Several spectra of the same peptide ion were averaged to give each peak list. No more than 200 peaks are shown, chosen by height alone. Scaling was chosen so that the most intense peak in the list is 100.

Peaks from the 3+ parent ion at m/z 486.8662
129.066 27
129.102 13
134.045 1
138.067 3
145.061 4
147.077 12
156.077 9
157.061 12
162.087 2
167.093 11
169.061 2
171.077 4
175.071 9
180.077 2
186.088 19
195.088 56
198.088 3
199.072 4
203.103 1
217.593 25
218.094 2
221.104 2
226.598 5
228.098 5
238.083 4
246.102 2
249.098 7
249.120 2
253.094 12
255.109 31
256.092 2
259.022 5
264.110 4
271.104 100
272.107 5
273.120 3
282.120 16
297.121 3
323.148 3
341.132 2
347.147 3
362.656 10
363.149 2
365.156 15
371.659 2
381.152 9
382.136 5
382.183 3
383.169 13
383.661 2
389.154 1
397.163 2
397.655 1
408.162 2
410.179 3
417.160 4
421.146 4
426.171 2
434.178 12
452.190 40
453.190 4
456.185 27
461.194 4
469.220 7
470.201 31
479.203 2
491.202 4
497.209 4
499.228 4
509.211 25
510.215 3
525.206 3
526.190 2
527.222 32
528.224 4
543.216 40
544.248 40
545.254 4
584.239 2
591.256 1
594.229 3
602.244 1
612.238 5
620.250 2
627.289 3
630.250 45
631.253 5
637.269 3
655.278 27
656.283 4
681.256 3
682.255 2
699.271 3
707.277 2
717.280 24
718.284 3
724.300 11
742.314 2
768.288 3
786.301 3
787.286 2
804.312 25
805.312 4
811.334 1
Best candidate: HGSTSGQSSSSGQHD 0.99
Modified residues: none
Chemical formula: C54H83N21O27
Monoisotopic mass: 1457.5767 Da
Matched intensity: 75%
Cleavages seen: 12 of 14
From protein: Hornerin (HRNR, Q86YZ3)
Order taken from the database: H1-G2, G12-Q13
Fragment ions: 134.045 = y1; 145.061 = GS internal; 147.077 = SS-28 internal; 157.061 = SS-18 internal; 167.093 = a2; 175.071 = SS internal; 186.088 = GQ internal; 195.088 = b2; 226.598 = b5-18^2; 253.094 = y2-18; 255.109 = b6-18^2; 271.104 = y2; 272.107 = y2 M+1; 273.120 = SGQ internal; 282.120 = b3; 323.148 = GQH internal; 362.656 = b8-18^2; 363.149 = b8-17^2; 365.156 = b4-18; 371.659 = b8^2; 381.152 = y3-18; 382.136 = y3-17; 383.169 = b4; 410.179 = SGQH internal; 452.190 = b5-18; 453.190 = b5-18 M+1; 456.185 = y4; 470.201 = b5; 499.228 = a6; 509.211 = b6-18; 510.215 = b6-18 M+1; 525.206 = y5-18; 526.190 = y5-17; 527.222 = b6; 528.224 = b6 M+1; 543.216 = y5; 612.238 = y6-18; 627.289 = a7; 630.250 = y6; 631.253 = y6 M+1; 637.269 = b7-18; 655.278 = b7; 656.283 = b7 M+1; 699.271 = y7-18; 717.280 = y7; 718.284 = y7 M+1; 724.300 = b8-18; 742.314 = b8; 786.301 = y8-18; 787.286 = y8-17; 804.312 = y8; 805.312 = y8 M+1; 811.334 = b9-18

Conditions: The sample under study is from Homo sapiens. Spectra were acquired by HCD fragmentation.